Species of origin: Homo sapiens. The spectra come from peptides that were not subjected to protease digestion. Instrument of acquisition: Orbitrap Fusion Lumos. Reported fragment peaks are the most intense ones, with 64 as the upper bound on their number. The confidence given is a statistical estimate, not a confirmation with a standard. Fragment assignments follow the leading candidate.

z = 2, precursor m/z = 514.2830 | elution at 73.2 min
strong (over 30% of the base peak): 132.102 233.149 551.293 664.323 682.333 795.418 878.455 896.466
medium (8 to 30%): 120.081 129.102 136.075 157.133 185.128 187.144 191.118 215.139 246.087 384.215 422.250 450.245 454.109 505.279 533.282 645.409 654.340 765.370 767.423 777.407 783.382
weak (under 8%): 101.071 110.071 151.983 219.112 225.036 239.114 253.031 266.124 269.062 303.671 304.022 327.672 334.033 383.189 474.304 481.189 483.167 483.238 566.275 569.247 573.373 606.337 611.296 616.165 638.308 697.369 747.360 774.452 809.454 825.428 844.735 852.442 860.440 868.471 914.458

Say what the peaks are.
| m/z | ion |
|---|---|
| 101.071 | imm. Q |
| 110.071 | imm. H |
| 132.102 | y1 |
| 157.133 | a2 |
| 185.128 | b2 |
| 215.139 | y2-18 |
| 233.149 | y2 |
| 239.114 | int. HT |
| 266.124 | int. QH |
| 422.250 | a4 |
| 450.245 | b4 |
| 483.238 | int. HTML |
| 505.279 | parent-18(2+) |
| 533.282 | b5-18 |
| 551.293 | b5 |
| 654.340 | a6 |
| 664.323 | b6-18 |
| 682.333 | b6 |
| 697.369 | y6-18 |
| 767.423 | a7 |
| 777.407 | b7-18 |
| 795.418 | b7 |
| 825.428 | y7-18 |
| 868.471 | a8 |
| 878.455 | b8-18 |
| 896.466 | b8 |

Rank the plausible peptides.
LAQHTMLTL
Probability correct: 99%